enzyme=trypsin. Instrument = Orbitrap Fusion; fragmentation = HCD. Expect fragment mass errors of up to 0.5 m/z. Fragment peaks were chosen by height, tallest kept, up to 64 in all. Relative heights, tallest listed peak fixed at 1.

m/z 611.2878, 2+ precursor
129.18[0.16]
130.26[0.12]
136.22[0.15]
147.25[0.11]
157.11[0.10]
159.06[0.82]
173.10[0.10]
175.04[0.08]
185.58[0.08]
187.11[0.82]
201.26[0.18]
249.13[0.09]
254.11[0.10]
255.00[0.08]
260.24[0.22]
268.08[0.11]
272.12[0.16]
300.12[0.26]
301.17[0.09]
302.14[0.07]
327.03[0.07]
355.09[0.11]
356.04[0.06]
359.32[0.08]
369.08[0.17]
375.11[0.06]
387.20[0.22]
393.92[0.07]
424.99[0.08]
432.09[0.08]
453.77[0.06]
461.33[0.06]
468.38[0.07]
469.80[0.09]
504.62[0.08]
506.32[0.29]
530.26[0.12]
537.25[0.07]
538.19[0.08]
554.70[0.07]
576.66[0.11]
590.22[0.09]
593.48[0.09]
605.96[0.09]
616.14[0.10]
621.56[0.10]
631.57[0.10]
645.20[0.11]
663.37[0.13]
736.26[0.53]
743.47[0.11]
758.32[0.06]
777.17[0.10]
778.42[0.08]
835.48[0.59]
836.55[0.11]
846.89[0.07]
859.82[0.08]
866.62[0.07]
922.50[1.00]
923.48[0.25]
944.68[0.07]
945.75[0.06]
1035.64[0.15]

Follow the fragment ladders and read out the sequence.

In neutral form, the 2+ precursor at m/z 611.2878 has a mass of 1220.561 Da.

For the y series, read from the C-terminus and start from water plus a proton (19.018):
y1 147.25: +128.23 = K/Q
y2 260.24: +112.99 = L/I
y3 375.11: +114.87 = D
y4 506.32: +131.21 = M
y6 736.26: +229.94 = a gap that may be D + D, or E + T, or M + V (this step gives no order)
y7 835.48: +99.22 = V
y8 922.50: +87.02 = S
y9 1035.64: +113.14 = L/I
Subtracting the last y ion from MH+: 185.93 = a gap that may be W, or A + D, or E + G, or S + V (this step gives no order)

In the b series, reading runs from the N-terminus and begins at a proton (1.007):
b ion 187.11: +186.10 = a gap that may be W, or A + D, or E + G, or S + V (this step gives no order)
b ion 300.12: +113.01 = L/I
b ion 387.20: +87.08 = S

So far the sequence reads [186.10]LSV[229.94]MDL(K/Q), with masses in place of the unread parts. Read L as L or I.

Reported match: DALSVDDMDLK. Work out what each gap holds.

Gap 186.10 -> DA (186.064)
Gap 229.94 -> DD (230.054)
The whole peptide comes to 1220.559 Da, against 1220.561 measured.

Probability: 99%
Annotation: 129.18 y1-H2O+, 147.25 y1+, 159.06 a2+, 187.11 b2+, 260.24 y2+, 272.12 a3+, 300.12 b3+, 359.32 a4+, 375.11 y3+, 387.20 b4+, 468.38 b5-H2O+, 506.32 y4+, 736.26 y6+, 835.48 y7+, 836.55 y7+ iso1, 922.50 y8+, 923.48 y8+ iso1, 1035.64 y9+